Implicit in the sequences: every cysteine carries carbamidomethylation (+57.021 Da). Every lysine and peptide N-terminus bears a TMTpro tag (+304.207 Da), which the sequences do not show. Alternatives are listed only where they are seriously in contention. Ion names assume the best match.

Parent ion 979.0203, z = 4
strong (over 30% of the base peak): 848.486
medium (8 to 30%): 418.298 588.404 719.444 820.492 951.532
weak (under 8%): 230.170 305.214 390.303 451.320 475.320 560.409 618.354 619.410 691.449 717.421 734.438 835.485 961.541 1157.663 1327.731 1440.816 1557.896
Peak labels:
whole tag: 305.214
y1: 451.320
b3: 618.354
y3: 619.410
b4: 717.421
y4: 734.438
y5: 835.485
b6: 961.541
b8: 1157.663
b10-18: 1327.731
b11-18: 1440.816
b12: 1557.896
What it could be: {"AQNVPFPVSTLVEFVIAATDCTGQEVTDPAK": "90%"}
PTMs: only the fixed ones; Elemental formula: C162[13C]14H280N38[15N]4O55S; Error: +1.1 ppm; Share of listed intensity explained: 16%; Protein match: Alpha-2-HS-glycoprotein (Ahsg, P24090); Position in protein: 188-218; Observed mass: 3912.052 Da

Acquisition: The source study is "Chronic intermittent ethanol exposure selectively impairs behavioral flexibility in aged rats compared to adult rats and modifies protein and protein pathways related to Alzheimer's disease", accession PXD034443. Sample from Rattus norvegicus. Sample conditions: material: hippocampus; time: young adult (8 weeks old at start); tmt mix: ethanol gavage and water gavage rats; fraction: 16. The digestion used trypsin. Instrument used: Q Exactive HF.